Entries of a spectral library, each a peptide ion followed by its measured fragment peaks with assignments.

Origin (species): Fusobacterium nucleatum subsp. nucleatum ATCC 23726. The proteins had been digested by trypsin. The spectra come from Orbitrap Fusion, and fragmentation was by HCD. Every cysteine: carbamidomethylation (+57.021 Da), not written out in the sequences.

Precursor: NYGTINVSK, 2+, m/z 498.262
[102.055,4]
[110.071,32]
[120.081,16]
[129.102,79] [y1-H2O]
[130.086,32] [y1-NH3]
[136.076,100] [imm Y]
[138.066,5]
[146.060,19]
[147.113,58] [y1]
[149.168,4]
[149.178,4]
[158.093,4]
[164.118,9]
[169.134,8]
[170.056,3]
[173.129,8]
[175.119,17]
[183.113,4]
[186.124,7]
[187.145,4]
[188.071,7]
[191.082,11]
[197.129,4]
[197.165,4]
[200.140,7]
[201.124,4]
[205.098,7]
[209.140,46]
[211.145,7]
[212.103,5]
[214.119,7]
[215.139,10]
[216.135,8] [y2-H2O]
[223.108,28]
[226.155,3]
[228.135,21]
[228.171,5]
[231.077,6]
[233.093,31]
[234.145,34] [y2]
[235.146,5]
[237.135,20]
[239.140,10]
[243.135,4]
[245.077,4]
[246.182,27]
[248.161,5]
[250.119,84] [a2]
[251.103,33]
[254.150,12]
[255.146,13]
[259.073,4]
[260.198,5]
[261.088,10] [b2-NH3]
[263.140,3]
[278.114,11] [b2]
[301.151,4] [int NVS]
[327.204,3] [int INV]
[329.183,8] [int TIN]
[332.125,4]
[333.214,16] [y3]
[342.178,15]
[344.146,6]
[351.175,4]
[358.162,4]
[359.205,5]
[366.193,10]
[368.194,6]
[386.205,12] [int GTIN]
[409.246,5]
[427.199,5]
[430.231,6] [y4-NH3]
[439.268,4]
[440.252,6]
[442.278,5]
[445.209,4]
[446.234,4]
[447.257,24] [y4]
[457.278,4]
[467.263,7]
[468.247,5]
[482.274,5]
[485.273,7]
[555.327,4]
[559.252,5]
[560.342,11] [y5]
[585.303,5]
[612.348,12]
[629.258,4]
[661.390,8] [y6]
[694.343,5]
[700.401,5] [y7-H2O]
[714.345,5]
[718.411,30] [y7]
[751.411,8]
[752.404,4]
[759.417,49]
[858.486,12]
[880.456,4]
[891.458,7]
Probability correct: 0.99